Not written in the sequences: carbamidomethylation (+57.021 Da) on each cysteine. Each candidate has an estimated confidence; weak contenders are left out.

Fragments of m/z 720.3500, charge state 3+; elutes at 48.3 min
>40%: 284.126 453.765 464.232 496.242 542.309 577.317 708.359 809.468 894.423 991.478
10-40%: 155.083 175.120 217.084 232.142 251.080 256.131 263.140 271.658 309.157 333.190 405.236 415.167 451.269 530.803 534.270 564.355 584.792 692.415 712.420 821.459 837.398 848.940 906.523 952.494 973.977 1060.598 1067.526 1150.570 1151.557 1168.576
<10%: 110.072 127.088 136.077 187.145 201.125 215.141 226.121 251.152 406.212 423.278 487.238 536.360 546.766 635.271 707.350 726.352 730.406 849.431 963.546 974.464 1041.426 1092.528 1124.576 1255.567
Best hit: ISIHIQEMDTPGEMLMTGR (99%)
Molecular formula: C90H151N25O30S3
Explained intensity: 65%
Cleavages seen: 16 of 18
Protein: Myosin light chain kinase 3 (MYLK3, Q32MK0)
Position in protein: 335-353
Marked peaks: {"y1": 175.12, "y2": 232.14, "y3": 333.19, "y4": 464.23, "y5": 577.32, "y6": 708.36, "y7": 837.40, "y8": 894.42, "y9": 991.48, "y9^2+": 496.24, "y10": 1092.53, "y10^2+": 546.77, "b2": 201.13, "b4": 451.27, "b5": 564.36, "b6": 692.42, "b7": 821.46, "b8": 952.49, "b9": 1067.53, "b9^2+": 534.27, "b10": 1168.58, "b10^2+": 584.79, "b13^2+": 726.35, "y9-H2O^2+": 487.24, "b10-H2O": 1150.57, "b10-NH3": 1151.56, "a4": 423.28, "a5": 536.36, "internal PG-CO": 127.09, "internal PG": 155.08, "internal DT": 217.08, "internal IH": 251.15, "internal TPG": 256.13, "internal PGE": 284.13, "internal PGEM": 415.17, "H immonium": 110.07}

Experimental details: Taxonomy: Homo sapiens. The peptides result from digestion with trypsin. Fragmentation: HCD.